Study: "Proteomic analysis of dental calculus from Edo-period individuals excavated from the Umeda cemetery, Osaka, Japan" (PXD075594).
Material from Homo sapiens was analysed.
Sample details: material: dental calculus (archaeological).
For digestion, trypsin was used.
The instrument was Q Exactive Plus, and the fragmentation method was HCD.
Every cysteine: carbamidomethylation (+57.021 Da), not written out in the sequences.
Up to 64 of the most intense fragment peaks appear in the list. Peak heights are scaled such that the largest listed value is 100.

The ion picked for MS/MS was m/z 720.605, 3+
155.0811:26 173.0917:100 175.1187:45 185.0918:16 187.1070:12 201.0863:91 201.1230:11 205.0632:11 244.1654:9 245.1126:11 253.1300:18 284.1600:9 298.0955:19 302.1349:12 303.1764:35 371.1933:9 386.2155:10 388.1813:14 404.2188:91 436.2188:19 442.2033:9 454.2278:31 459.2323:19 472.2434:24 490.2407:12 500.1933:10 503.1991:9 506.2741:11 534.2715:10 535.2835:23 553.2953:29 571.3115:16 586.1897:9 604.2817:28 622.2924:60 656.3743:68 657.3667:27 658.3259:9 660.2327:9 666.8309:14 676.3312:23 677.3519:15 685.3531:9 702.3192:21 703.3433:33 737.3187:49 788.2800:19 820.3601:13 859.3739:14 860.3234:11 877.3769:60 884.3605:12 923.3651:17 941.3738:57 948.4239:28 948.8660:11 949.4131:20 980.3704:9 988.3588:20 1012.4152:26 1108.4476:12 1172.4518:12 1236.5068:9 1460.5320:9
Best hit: AETTCHCQCAGM(ox)DW(diox)TGAR
Confidence: 90%
PTMs: oxidation on M12 and dioxidation on W14; Theoretical neutral mass: 2158.7925 Da; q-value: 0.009; Source protein: Resistin (RETN, Q9HD89); Species: Homo sapiens; Observed mass: 2158.793 Da
Fragment ions: 173.09 [a2] | 175.12 [y1] | 201.09 [b2] | 205.06 [internal GM(ox)] | 298.10 [internal CH] | 302.13 [b3] | 303.18 [y3] | 386.22 [y4-H2O] | 404.22 [y4] | 500.19 [internal TTCH] | 604.28 [y5-H2O] | 622.29 [y5] | 737.32 [y6] | 820.36 [y7-CH4SO] | 877.38 [y8-CH4SO] | 884.36 [y7] | 923.37 [y8-H2O] | 941.37 [y8] | 980.37 [y16^2] | 988.36 [b8] | 1012.42 [y9] | 1108.45 [y10-CH4SO] | 1172.45 [y10] | 1236.51 [y11-CH4SO] | 1460.53 [y12]